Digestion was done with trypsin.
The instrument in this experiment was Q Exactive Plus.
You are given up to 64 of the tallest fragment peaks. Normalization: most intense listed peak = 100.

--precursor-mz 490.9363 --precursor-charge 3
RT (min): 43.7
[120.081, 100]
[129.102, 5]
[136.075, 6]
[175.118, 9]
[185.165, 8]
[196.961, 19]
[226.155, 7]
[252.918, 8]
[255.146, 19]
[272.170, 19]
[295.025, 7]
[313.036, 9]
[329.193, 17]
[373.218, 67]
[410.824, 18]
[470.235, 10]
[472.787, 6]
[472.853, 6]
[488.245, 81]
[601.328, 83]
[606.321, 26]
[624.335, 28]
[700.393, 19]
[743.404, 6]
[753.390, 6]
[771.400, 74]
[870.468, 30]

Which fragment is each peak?
120.081 is imm F, 175.118 is y1+, 226.155 is b2+, 255.146 is y2-NH3+, 272.170 is y2+, 373.218 is y3+, 470.235 is y4-H2O+, 488.245 is y4+, 601.328 is y5+, 606.321 is b6-H2O+, 624.335 is b6+, 700.393 is y6+, 743.404 is a7+, 753.390 is b7-H2O+, 771.400 is b7+, 870.468 is b8+

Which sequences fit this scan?
KPDPVSFVLDTPR
P(correct): 99%

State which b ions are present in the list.
b2, b6, b7 and b8.

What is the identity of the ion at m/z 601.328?
m/z 601.328: y5+, the last 5 residues (LDTPR), charge 1+.